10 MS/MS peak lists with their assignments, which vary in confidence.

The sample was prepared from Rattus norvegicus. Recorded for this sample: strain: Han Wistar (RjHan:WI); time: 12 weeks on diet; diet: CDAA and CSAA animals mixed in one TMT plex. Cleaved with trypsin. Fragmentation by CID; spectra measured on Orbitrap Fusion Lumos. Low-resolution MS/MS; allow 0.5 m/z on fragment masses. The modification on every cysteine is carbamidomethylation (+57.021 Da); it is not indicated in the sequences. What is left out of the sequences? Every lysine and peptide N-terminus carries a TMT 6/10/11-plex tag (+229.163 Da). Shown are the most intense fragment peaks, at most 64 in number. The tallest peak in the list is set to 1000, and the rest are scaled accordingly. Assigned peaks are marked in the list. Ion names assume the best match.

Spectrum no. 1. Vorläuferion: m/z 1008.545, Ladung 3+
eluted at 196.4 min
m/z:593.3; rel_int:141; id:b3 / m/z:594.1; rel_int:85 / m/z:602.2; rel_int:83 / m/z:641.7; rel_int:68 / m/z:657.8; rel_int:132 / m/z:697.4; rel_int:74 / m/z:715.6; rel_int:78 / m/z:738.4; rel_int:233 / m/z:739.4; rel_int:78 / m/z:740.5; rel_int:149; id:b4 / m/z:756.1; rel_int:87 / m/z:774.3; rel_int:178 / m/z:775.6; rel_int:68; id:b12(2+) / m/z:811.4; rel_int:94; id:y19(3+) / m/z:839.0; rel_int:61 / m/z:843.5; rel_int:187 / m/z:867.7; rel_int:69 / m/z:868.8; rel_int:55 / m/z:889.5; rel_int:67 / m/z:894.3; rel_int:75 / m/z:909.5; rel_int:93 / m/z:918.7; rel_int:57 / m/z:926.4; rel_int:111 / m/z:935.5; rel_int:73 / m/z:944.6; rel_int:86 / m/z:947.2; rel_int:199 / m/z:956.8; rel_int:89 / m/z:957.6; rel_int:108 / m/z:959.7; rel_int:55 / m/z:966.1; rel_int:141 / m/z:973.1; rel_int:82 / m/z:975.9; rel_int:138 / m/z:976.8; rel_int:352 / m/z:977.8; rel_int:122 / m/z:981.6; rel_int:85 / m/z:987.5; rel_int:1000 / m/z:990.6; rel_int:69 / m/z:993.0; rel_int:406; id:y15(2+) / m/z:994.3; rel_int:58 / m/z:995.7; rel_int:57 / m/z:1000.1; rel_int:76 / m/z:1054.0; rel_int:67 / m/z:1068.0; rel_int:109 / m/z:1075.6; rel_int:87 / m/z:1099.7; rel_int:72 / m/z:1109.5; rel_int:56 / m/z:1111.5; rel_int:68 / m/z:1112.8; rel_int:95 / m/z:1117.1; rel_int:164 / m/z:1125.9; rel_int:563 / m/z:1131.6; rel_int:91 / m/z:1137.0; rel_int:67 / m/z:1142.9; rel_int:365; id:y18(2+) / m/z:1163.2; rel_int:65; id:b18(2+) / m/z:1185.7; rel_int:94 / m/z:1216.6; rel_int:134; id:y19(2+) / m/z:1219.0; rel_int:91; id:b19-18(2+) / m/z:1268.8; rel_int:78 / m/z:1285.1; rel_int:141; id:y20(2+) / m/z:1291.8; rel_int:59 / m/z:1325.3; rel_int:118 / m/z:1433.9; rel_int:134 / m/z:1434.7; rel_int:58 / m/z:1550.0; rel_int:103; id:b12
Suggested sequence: IIHFPMALQPGDIFFPRDEHGK, probability 0.30

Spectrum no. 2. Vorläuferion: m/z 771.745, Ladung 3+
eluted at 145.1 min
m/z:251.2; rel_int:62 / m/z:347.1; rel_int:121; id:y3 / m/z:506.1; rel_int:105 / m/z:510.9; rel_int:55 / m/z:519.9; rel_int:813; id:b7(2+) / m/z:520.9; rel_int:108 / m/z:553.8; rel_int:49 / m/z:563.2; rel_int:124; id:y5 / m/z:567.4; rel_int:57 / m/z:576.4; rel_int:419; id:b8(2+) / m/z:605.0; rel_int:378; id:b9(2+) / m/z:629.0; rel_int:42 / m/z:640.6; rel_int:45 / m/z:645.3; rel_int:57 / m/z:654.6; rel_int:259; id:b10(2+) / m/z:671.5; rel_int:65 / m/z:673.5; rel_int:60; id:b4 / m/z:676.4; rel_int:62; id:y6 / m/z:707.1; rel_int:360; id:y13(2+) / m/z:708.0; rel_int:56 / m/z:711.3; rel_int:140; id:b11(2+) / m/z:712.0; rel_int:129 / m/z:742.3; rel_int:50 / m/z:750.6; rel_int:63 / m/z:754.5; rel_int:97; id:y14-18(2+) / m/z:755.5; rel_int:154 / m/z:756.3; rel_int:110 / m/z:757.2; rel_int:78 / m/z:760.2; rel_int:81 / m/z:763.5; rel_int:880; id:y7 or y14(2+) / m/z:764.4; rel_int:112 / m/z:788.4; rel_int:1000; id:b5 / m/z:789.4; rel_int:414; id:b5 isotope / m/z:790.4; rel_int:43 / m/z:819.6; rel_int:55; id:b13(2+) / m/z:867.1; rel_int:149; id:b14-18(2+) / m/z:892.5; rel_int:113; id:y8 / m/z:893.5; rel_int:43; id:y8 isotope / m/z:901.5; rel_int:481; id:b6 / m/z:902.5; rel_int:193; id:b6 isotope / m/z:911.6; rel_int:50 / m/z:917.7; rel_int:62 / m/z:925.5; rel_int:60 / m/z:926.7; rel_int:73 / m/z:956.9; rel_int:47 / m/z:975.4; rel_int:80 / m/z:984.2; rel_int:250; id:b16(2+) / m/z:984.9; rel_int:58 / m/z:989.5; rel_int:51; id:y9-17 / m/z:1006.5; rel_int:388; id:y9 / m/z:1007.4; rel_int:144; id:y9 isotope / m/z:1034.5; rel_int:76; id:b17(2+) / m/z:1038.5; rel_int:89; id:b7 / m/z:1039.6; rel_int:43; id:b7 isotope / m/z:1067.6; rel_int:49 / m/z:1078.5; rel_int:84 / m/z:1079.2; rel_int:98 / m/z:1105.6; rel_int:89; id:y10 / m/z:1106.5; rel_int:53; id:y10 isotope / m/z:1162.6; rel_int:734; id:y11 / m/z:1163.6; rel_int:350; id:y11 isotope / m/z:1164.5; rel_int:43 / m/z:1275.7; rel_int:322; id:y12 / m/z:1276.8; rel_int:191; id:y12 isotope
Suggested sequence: LTTQDIHLGVNESLTDTAR, probability 0.99
Intensity explained: 80% | Cleavages seen: 12 of 18 | Organism: Rattus norvegicus

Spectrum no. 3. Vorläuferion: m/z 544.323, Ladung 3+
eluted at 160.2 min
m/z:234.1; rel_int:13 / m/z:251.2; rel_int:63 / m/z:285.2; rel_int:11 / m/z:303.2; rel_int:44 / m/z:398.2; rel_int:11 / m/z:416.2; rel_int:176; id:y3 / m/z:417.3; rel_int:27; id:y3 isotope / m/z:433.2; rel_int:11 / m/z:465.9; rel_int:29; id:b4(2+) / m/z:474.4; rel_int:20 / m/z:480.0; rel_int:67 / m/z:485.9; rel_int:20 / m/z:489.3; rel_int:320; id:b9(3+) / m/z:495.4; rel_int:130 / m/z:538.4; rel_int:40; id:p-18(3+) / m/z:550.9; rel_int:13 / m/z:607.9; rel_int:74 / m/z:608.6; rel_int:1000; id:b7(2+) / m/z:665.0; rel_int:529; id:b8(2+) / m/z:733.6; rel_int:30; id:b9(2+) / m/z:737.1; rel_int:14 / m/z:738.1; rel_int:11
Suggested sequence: TKIEGLDIHF, probability 0.99
Intensity explained: 81% | Cleavages seen: 4 of 9 | Organism: Rattus norvegicus

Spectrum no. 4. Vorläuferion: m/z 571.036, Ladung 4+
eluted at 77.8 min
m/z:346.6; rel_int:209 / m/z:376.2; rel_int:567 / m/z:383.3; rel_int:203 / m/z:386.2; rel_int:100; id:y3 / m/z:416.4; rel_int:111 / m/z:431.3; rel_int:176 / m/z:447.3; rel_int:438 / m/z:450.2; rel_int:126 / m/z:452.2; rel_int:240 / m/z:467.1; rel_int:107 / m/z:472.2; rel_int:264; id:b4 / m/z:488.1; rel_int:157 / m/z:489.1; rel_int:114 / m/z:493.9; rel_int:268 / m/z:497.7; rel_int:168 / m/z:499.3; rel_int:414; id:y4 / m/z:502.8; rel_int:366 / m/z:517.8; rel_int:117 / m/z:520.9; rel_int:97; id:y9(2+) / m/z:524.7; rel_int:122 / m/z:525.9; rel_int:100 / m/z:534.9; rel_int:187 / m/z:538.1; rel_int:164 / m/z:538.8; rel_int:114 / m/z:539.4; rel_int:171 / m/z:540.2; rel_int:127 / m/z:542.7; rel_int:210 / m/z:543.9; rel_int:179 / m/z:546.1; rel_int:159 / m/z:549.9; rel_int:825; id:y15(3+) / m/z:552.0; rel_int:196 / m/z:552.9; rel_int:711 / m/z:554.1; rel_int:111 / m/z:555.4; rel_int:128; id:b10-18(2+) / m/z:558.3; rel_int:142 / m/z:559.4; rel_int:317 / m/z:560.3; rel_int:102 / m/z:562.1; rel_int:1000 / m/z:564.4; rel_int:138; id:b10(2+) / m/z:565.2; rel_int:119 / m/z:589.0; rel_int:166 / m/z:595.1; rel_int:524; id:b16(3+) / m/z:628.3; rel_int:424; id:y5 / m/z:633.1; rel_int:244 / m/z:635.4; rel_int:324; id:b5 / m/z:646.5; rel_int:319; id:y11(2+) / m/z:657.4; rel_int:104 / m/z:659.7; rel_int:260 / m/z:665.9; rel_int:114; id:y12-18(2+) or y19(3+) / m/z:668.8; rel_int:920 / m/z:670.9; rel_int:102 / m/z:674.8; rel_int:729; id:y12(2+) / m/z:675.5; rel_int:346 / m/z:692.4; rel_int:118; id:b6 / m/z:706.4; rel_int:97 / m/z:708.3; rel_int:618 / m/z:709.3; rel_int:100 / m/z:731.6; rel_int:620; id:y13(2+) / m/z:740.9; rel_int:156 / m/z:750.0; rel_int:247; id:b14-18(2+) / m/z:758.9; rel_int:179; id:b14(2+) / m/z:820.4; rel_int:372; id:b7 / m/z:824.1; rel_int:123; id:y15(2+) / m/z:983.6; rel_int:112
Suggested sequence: GAGGYGQLGHNSTSHEINPR, probability 0.99
Intensity explained: 36% | Cleavages seen: 12 of 19

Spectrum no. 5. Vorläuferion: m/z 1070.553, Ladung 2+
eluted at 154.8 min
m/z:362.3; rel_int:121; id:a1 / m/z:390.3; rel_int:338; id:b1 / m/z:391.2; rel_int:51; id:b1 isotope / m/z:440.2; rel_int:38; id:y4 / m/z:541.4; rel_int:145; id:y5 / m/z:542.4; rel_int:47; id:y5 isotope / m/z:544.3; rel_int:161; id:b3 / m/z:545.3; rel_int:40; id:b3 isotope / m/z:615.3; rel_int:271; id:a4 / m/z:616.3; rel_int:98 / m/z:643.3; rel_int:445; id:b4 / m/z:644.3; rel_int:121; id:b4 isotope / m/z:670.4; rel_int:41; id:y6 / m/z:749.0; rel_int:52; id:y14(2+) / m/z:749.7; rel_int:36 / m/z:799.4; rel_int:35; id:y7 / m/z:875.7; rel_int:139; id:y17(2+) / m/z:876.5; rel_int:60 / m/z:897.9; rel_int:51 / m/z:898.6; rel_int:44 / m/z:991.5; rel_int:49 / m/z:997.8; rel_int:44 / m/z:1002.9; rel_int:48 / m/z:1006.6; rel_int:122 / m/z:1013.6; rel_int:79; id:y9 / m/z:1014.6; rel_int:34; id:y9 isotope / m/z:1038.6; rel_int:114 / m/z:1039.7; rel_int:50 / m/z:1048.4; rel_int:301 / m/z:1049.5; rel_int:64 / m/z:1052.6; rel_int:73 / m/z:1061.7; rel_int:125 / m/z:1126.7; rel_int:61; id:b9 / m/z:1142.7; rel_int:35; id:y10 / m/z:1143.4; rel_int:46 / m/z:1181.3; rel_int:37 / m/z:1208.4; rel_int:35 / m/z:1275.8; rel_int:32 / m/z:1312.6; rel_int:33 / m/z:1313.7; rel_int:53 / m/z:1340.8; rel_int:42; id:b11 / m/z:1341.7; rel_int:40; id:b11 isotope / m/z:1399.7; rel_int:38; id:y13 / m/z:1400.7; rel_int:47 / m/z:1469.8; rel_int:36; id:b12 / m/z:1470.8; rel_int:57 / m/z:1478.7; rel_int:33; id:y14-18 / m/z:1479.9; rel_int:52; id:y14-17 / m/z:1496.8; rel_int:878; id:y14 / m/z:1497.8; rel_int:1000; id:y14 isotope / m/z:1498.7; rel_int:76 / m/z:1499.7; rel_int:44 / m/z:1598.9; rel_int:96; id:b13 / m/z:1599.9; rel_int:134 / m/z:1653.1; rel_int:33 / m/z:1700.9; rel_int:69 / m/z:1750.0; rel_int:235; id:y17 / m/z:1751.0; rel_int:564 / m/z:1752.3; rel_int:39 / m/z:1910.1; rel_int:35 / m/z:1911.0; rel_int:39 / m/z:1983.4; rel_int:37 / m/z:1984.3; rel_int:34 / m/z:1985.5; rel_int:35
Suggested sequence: CPGVPSGLETLEETPAPR as its M+1 isotope, probability 0.99
Intensity explained: 63% | Cleavages seen: 10 of 17 | Organism: Rattus norvegicus

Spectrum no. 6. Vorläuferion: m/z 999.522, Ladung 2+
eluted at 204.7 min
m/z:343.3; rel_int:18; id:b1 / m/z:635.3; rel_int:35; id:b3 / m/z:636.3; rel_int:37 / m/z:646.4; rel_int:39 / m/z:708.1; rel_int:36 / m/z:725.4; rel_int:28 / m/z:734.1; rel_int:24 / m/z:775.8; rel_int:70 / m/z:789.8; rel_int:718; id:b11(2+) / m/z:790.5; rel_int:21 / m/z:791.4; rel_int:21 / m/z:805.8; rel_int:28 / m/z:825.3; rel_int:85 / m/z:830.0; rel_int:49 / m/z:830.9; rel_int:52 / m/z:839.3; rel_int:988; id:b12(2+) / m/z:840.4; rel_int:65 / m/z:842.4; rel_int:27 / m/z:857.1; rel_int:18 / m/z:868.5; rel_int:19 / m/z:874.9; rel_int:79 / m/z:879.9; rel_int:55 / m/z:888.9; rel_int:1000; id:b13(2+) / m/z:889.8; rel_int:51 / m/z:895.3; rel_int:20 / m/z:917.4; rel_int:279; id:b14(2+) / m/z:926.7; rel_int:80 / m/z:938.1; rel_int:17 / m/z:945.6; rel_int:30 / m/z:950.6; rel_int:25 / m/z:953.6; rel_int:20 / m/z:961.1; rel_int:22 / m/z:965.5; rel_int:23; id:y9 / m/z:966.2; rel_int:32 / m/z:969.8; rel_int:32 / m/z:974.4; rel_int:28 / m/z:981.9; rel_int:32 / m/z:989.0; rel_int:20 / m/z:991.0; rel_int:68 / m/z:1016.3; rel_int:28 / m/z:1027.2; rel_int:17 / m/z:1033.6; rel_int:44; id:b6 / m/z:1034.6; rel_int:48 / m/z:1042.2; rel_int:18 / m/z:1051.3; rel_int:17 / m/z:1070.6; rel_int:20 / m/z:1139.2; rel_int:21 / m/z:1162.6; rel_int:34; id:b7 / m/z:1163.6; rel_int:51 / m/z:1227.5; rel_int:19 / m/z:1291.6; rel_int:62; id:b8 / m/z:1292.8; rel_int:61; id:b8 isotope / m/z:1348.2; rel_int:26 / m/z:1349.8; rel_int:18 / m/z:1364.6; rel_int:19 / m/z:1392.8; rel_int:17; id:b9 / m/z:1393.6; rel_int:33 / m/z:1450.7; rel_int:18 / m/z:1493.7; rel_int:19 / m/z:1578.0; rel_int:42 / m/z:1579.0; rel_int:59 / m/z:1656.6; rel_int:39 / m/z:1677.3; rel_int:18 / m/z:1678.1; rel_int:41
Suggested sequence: LYERLEEETGQVVGF, probability 0.99
Intensity explained: 65% | Cleavages seen: 10 of 14 | Organism: Rattus norvegicus

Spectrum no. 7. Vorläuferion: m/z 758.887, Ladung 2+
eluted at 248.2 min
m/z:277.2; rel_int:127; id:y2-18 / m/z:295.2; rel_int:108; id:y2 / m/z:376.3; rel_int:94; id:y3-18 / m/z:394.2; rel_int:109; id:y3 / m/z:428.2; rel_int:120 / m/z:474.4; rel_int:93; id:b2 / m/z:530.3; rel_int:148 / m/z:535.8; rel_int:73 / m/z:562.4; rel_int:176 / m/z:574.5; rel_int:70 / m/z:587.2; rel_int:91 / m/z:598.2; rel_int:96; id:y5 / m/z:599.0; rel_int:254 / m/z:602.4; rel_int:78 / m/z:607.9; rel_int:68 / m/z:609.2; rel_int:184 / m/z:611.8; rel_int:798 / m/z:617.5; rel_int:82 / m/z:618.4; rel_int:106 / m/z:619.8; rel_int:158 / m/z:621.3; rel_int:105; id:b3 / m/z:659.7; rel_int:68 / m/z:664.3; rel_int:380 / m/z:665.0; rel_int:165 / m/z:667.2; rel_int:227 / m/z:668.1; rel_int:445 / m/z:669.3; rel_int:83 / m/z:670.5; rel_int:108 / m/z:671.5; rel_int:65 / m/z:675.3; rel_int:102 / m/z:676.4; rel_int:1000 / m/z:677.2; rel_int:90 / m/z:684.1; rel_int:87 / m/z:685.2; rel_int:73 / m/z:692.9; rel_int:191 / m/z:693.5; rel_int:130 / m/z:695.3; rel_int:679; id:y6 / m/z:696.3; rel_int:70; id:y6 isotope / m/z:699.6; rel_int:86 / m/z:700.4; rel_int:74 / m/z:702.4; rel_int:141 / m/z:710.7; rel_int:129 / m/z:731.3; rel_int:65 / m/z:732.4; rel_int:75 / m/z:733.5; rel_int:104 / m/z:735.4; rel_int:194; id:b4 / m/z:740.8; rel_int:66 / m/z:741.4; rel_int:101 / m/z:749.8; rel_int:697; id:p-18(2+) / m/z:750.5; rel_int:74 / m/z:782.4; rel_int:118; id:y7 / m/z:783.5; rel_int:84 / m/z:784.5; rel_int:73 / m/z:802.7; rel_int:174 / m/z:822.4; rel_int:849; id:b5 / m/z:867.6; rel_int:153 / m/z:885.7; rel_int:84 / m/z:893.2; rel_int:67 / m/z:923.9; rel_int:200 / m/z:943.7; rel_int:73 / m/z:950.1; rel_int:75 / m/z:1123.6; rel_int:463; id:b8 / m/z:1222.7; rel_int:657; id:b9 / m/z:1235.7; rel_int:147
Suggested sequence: LMFNSPGFVEF, probability 0.99
Intensity explained: 37% | Cleavages seen: 7 of 10

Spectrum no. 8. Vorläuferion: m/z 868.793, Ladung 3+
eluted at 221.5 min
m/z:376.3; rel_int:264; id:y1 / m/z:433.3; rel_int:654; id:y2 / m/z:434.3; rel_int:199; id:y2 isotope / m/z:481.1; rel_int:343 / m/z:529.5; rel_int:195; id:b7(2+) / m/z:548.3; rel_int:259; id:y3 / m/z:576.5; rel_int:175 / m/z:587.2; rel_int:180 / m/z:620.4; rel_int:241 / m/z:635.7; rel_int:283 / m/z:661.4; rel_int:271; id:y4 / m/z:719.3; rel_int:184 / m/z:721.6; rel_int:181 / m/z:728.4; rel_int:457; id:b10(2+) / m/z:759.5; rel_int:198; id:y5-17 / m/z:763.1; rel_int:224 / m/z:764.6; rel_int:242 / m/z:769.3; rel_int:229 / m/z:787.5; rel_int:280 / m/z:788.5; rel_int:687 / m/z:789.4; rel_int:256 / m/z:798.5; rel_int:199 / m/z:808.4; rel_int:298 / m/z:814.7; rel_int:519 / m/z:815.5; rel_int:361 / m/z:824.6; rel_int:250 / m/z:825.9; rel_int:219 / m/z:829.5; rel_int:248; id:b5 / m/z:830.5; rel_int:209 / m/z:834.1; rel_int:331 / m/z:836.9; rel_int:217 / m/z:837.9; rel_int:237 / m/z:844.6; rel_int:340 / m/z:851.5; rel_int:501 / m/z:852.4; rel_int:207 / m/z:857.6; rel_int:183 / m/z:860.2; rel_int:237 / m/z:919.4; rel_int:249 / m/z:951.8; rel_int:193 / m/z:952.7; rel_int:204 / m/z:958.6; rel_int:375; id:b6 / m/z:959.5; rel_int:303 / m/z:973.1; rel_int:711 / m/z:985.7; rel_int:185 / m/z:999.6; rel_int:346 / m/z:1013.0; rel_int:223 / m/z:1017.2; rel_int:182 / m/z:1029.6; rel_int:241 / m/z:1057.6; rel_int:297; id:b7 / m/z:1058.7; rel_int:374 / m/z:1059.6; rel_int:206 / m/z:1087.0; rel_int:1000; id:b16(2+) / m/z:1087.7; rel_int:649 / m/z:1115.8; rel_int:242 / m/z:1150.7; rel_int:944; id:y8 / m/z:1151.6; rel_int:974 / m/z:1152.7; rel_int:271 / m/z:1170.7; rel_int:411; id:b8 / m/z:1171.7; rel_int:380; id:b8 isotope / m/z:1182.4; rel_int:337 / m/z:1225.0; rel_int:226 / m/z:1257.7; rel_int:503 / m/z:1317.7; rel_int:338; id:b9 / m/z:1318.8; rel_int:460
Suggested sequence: DLEIEEVLFHPNYDIN[Deamidated]GK, probability 0.95
Intensity explained: 30% | Cleavages seen: 10 of 17

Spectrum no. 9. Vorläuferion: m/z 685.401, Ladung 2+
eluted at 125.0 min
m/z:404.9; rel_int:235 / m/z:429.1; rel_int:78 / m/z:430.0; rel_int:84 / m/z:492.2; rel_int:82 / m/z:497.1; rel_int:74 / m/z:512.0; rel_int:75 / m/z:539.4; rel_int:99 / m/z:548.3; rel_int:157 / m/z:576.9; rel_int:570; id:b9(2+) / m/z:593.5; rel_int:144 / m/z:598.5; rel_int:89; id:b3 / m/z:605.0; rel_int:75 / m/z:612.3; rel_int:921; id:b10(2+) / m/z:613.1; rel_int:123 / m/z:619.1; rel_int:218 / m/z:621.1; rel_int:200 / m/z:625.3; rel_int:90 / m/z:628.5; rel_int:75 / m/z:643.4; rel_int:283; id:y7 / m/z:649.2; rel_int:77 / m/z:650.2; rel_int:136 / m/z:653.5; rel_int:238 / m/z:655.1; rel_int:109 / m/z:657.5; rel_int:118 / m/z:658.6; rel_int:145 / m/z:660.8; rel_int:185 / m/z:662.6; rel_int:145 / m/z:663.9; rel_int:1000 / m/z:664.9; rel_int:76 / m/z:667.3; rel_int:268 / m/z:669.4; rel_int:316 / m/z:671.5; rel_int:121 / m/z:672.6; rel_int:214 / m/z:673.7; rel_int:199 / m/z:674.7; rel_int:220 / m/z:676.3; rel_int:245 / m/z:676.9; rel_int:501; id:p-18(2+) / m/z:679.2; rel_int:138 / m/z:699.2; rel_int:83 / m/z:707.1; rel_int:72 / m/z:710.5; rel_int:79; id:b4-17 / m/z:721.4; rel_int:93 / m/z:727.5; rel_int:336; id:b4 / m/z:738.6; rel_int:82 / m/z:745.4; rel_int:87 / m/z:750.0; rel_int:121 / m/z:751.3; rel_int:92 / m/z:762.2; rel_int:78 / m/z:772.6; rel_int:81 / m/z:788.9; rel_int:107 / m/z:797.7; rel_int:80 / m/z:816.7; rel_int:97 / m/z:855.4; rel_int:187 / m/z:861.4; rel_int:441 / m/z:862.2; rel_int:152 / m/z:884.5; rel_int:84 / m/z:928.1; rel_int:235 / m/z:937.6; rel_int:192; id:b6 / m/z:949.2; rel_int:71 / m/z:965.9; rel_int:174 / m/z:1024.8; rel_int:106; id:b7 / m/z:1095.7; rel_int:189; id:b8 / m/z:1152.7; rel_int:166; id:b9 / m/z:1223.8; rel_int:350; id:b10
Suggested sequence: LRVEPLSAGAQ, probability 0.99
Intensity explained: 32% | Cleavages seen: 7 of 10 | Organism: Rattus norvegicus

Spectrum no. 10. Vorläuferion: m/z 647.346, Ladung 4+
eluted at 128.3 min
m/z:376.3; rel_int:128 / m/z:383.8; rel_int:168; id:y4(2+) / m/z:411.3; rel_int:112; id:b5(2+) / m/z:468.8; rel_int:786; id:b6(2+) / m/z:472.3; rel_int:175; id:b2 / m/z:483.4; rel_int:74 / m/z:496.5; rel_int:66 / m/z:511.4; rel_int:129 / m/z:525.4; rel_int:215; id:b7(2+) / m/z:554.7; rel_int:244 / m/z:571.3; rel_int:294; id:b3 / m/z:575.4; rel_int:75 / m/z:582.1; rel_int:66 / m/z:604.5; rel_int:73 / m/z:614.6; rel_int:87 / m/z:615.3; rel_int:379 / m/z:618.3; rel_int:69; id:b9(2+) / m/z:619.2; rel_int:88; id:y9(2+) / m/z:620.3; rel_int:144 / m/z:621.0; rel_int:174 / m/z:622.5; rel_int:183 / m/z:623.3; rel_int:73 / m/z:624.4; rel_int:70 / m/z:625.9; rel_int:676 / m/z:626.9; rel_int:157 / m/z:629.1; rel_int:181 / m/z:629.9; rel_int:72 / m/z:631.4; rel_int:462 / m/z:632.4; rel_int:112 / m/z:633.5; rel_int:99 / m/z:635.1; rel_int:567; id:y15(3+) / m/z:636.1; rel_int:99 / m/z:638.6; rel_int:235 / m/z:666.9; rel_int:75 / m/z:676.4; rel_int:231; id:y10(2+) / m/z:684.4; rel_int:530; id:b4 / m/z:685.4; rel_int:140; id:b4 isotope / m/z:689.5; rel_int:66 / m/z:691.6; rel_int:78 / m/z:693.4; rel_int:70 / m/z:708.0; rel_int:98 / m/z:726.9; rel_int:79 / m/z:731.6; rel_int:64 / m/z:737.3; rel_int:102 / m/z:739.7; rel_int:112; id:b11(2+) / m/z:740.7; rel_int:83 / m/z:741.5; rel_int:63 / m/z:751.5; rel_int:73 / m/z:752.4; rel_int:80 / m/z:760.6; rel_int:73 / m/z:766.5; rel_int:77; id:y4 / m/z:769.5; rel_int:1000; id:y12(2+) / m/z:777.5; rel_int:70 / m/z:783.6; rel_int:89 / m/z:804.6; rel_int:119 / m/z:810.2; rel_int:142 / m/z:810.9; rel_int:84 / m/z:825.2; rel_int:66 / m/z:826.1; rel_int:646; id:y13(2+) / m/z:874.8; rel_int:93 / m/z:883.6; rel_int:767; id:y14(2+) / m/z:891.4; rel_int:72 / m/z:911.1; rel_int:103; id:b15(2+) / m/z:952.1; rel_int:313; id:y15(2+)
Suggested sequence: NQVLHDIGENEGGIDKFSR, probability 0.99
Intensity explained: 52% | Cleavages seen: 10 of 18 | Organism: Rattus norvegicus